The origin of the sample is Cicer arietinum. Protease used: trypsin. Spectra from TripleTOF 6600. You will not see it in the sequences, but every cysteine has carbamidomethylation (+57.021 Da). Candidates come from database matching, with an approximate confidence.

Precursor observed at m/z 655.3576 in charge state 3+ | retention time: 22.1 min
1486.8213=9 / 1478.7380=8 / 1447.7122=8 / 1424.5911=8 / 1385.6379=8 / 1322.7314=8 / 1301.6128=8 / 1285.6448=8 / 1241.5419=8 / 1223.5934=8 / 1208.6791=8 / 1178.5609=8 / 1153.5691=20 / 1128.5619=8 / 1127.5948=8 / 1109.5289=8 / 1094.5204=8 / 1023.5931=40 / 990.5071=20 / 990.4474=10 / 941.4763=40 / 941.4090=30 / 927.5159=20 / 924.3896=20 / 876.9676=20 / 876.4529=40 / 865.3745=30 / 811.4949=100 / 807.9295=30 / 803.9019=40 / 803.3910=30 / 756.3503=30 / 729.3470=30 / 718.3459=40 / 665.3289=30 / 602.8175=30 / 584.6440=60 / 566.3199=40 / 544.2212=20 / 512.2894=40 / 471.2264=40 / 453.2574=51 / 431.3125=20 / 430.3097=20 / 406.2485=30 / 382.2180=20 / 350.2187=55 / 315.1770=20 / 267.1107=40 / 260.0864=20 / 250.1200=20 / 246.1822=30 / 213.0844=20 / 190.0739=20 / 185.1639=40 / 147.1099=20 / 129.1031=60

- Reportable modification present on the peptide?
  No modification to report.

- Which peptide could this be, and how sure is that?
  {"VLHENYGKPDPANVAIVK": "99%"}

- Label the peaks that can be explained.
  147.1099 y1
246.1822 y2
430.3097 y4
811.4949 y8
406.2485 y8++
1023.5931 y10
512.2894 y10++
1208.6791 y12
807.9295 y15++
876.4529 y16++
350.2187 b3
756.3503 b6
941.4763 b8
1153.5691 b10
718.3459 b13++
803.3910 b15++
185.1639 a2

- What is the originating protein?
  Farnesyl pyrophosphate synthase 1 (LOC101497550, A0A1S2XCZ0), residues 274 to 291.